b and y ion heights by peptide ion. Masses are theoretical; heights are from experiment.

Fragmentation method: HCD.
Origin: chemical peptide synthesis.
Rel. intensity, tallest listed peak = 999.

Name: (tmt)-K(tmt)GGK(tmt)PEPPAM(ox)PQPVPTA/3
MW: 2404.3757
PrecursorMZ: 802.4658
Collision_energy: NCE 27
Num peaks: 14
191.103 56 y2
288.155 999 y3
484.277 112 y5
529.868 22 b4²⁺
587.428 11 b1
642.916 135 b6²⁺
691.442 22 b7²⁺
709.388 45 y7
775.487 90 b9²⁺
849.005 595 b10²⁺
961.560 516 b12²⁺
1010.087 22 b13²⁺
1059.621 629 b14²⁺
1284.824 34 b6

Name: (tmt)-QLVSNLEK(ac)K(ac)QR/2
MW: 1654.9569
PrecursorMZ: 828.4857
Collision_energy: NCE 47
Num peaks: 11
175.119 380 y1
303.178 80 y2
358.229 999 b1
471.313 370 b2
473.283 20 y3
570.381 130 b3
643.389 70 y4
657.413 80 b4
771.456 90 b5
884.540 20 b6
1013.583 10 b7

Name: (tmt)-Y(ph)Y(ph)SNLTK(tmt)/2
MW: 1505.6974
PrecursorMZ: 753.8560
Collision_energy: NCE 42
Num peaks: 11
376.276 999 y1
473.200 679 b1
477.323 649 y2
590.407 290 y3
704.450 130 y4
716.230 140 b2
791.482 160 y5
803.262 50 b3
917.305 290 b4
1030.389 100 b5
1131.436 20 b6

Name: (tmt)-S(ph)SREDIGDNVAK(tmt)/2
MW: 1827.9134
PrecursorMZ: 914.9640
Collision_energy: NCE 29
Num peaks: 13
376.276 519 y1
397.169 80 b1
447.313 320 y2
546.381 100 y3
660.424 999 y4
716.883 390 y11²⁺
775.451 50 y5
832.473 140 y6
884.371 90 b5
945.557 500 y7
1060.584 80 y8
1169.504 60 b8
1189.626 60 y9

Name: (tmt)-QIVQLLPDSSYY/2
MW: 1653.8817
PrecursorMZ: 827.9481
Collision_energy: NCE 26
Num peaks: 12
345.145 70 y2
358.229 10 b1
471.313 30 b2
570.381 60 b3
698.440 130 b4
731.288 350 y6
811.524 340 b5
844.372 50 y7
924.608 999 b6
1136.688 30 b8
1223.720 30 b9
1310.752 50 b10

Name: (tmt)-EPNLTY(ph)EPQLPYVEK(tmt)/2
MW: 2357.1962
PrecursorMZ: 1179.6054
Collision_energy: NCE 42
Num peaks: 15
359.213 999 b1
376.276 649 y1
456.266 80 b2
505.318 440 y2
570.308 340 b3
604.387 290 y3
683.393 220 b4
767.450 80 y4
784.440 190 b5
864.503 849 y5
977.587 130 y6
1027.470 70 b6
1156.512 150 b7
1202.698 140 y8
1381.624 30 b9

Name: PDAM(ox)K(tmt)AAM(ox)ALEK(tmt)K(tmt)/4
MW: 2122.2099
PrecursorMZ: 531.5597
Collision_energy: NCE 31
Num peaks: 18
213.087 261 b2
284.124 217 b3
367.270 87 y2²⁺
376.276 695 y1
394.712 478 b5²⁺
430.231 695 b6²⁺
431.159 130 b4
431.792 174 y3²⁺
465.749 391 b7²⁺
488.334 304 y4²⁺
523.852 956 y5²⁺
565.026 391 y9³⁺
597.370 999 y6²⁺
614.038 130 y10³⁺
632.889 695 y7²⁺
637.717 304 y11³⁺
668.407 434 y8²⁺
676.060 348 y12³⁺

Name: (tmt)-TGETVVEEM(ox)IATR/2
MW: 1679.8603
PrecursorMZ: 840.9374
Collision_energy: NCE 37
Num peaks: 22
175.119 749 y1
276.167 130 y2
331.218 370 b1
347.204 200 y3
388.239 170 b2
460.288 220 y4
517.282 559 b3
607.323 70 y5
618.330 549 b4
717.398 999 b5
736.366 60 y6
816.466 819 b6
865.408 30 y7
945.509 649 b7
964.477 50 y8
1063.545 30 y9
1074.552 609 b8
1164.593 30 y10
1221.587 90 b9
1350.657 30 y12
1405.708 40 b11
1506.756 20 b12

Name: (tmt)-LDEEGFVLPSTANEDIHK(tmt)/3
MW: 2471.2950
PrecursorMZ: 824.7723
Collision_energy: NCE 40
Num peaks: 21
257.171 190 y2²⁺
313.713 20 y3²⁺
343.254 120 b1
376.276 629 y1
458.281 310 b2
513.335 559 y2
587.324 190 b3
626.419 190 y3
670.854 20 y10²⁺
716.366 190 b4
741.446 100 y4
773.388 929 b5
870.488 60 y5
920.456 999 b6
984.531 50 y6
1019.525 500 b7
1055.568 50 y7
1132.609 210 b8
1156.616 20 y8
1243.648 40 y9
1340.701 90 y10